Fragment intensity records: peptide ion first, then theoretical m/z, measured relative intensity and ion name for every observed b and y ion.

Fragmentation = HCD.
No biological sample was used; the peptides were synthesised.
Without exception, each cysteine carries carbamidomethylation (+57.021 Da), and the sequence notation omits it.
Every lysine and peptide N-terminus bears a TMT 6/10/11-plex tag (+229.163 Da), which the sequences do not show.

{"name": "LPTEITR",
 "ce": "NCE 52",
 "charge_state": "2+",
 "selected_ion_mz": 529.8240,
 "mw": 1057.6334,
 "peakList": {"175.119": [100, "y1"], "276.167": [18, "y2"], "343.254": [96, "b1"], "389.251": [22, "y3"], "440.307": [5, "b2"], "518.293": [5, "y4"], "541.355": [12, "b3"], "619.341": [4, "y5"], "670.397": [15, "b4"], "716.394": [13, "y6"]}}

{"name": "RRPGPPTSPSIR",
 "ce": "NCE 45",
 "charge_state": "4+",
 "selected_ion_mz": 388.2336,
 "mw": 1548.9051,
 "peakList": {"175.119": [72, "y1"], "181.462": [6, "b2^3+"], "193.639": [3, "b1^2+"], "213.813": [3, "b3^3+"], "232.820": [61, "b4^3+"], "236.648": [9, "y4^2+"], "265.171": [100, "b5^3+"], "271.690": [4, "b2^2+"], "280.164": [6, "y5^2+"], "297.522": [6, "b6^3+"], "320.216": [13, "b3^2+"], "348.727": [16, "b4^2+"], "375.235": [74, "y3"], "386.271": [7, "b1"], "397.253": [10, "b5^2+"], "445.780": [7, "b6^2+"], "472.288": [52, "y4"], "496.304": [1, "b7^2+"], "559.320": [12, "y5"], "660.367": [3, "y6"]}}

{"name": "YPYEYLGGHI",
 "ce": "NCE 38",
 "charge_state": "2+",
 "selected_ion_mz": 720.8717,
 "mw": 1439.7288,
 "peakList": {"269.161": [91, "y2"], "326.182": [21, "y3"], "383.204": [35, "y4"], "393.234": [93, "b1"], "490.286": [7, "b2"], "496.288": [11, "y5"], "653.350": [20, "b3"], "655.324": [5, "b9^2+"], "659.351": [8, "y6"], "782.392": [100, "b4"], "788.394": [5, "y7"], "945.456": [74, "b5"], "1048.510": [9, "y9"], "1058.540": [27, "b6"], "1115.561": [35, "b7"], "1172.583": [63, "b8"]}}

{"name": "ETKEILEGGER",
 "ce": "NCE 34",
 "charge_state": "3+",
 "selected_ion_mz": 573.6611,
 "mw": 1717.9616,
 "peakList": {"175.119": [100, "y1"], "304.162": [2, "y2"], "359.213": [20, "b1"], "361.183": [2, "y3"], "409.263": [14, "b3^2+"], "418.204": [68, "y4"], "473.784": [74, "b4^2+"], "530.326": [64, "b5^2+"], "547.247": [10, "y5"], "586.868": [51, "b6^2+"], "630.361": [7, "y9^2+"], "651.389": [69, "b7^2+"], "660.331": [12, "y6"], "679.900": [15, "b8^2+"], "680.885": [21, "y10^2+"], "708.411": [23, "b9^2+"], "772.932": [58, "b10^2+"], "902.458": [3, "y8"]}}

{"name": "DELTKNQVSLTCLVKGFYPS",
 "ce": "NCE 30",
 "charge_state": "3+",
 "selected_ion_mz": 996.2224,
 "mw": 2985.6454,
 "peakList": {"203.103": [73, "y2"], "345.197": [36, "b1"], "366.166": [27, "y3"], "474.240": [18, "b2"], "523.318": [18, "b5^2+"], "580.340": [23, "b6^2+"], "587.324": [9, "b3"], "644.369": [82, "b7^2+"], "693.903": [100, "b8^2+"], "737.419": [68, "b9^2+"], "793.961": [55, "b10^2+"], "844.485": [36, "b11^2+"], "924.500": [45, "b12^2+"], "927.514": [41, "y6"], "981.043": [41, "b13^2+"], "1026.582": [23, "y7"], "1030.577": [36, "b14^2+"], "1139.666": [14, "y8"], "1209.206": [14, "b15^2+"], "1299.697": [18, "y9"], "1311.251": [18, "b17^2+"], "1392.782": [18, "b18^2+"], "1400.745": [9, "y10"], "1600.861": [14, "y12"]}}